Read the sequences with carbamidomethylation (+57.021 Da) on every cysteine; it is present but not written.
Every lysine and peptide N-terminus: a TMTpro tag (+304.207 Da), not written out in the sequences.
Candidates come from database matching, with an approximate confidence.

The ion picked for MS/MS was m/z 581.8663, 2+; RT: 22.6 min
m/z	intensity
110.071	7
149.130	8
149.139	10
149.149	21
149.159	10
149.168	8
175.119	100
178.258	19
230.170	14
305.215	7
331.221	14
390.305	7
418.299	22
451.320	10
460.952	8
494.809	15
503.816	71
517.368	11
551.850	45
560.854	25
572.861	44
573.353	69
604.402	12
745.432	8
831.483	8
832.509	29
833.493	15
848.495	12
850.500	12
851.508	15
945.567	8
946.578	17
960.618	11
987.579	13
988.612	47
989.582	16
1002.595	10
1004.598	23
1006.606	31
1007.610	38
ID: IVSVERR
Match probability: 80%
Measured neutral mass: 1161.718 Da
Assigned peaks: 175.119 -> y1+, 331.221 -> y2+, 745.432 -> y6+, 418.299 -> b1+, 517.368 -> b2+, 604.402 -> b3+, 832.509 -> b5+, 988.612 -> b6+, 494.809 -> b6++, 390.305 -> a1+, 960.618 -> a6+, 572.861 -> parent-H2O++, 573.353 -> parent-NH3++, 305.215 -> whole tag

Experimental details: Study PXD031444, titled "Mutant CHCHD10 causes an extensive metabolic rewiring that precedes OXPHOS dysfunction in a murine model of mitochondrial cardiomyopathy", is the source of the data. Derived from Mus musculus. Sample details: material: heart. The proteins underwent trypsin digestion. Acquisition: HCD on Orbitrap Fusion Lumos.